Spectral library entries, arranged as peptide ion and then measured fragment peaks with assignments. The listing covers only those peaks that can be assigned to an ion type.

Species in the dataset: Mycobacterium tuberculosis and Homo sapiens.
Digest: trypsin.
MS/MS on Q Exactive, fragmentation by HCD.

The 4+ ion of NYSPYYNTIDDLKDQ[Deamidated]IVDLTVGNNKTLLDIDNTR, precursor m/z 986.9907
{136.08, 847} "imm Y"
{173.13, 58} "TV-CO internal"
{175.12, 251} "y1+"
{185.09, 122} "SP internal"
{201.12, 56} "TV internal"
{233.13, 248} "PY-CO internal"
{250.12, 999} "a2+"
{261.09, 515} "b2-NH3+"
{261.12, 170} "PY internal"
{278.11, 818} "b2+"
{330.14, 70} "YSP-H2O internal"
{347.13, 58} "b3-H2O+"
{348.12, 57} "b3-NH3+"
{348.15, 72} "YSP internal"
{365.14, 249} "b3+"
{390.21, 243} "y3+"
{424.18, 59} "PYY internal"
{505.23, 129} "y4+"
{618.32, 319} "y5+"
{733.35, 215} "y6+"
{737.38, 164} "y13++"
{846.42, 154} "y7+"
{893.98, 134} "y16++"
{894.48, 164} "y16++ isotope"
{951.49, 128} "y17++"
{951.99, 179} "y17++ isotope"
{959.50, 176} "y8+"
{1001.03, 153} "y18++"
{1015.20, 61} "y27+++"
{1053.20, 128} "y28+++"
{1057.56, 65} "y19++"
{1060.56, 352} "y9+"
{1107.58, 337} "y29+++"
{1161.92, 125} "y30+++"
{1179.60, 152} "y21++"
{1194.27, 501} "y31+++"
{1223.28, 407} "y32+++"
{1243.64, 135} "y22++"
{1415.23, 241} "y25++"
{1471.75, 119} "y26++"
{1473.74, 189} "y13+"
{1522.28, 68} "y27++"
Probability correct: 0.85
Close rivals: NYSPYYNTIDDLKDQIVDLTVGNNKTLLDIDNTR at M+1 [0.10]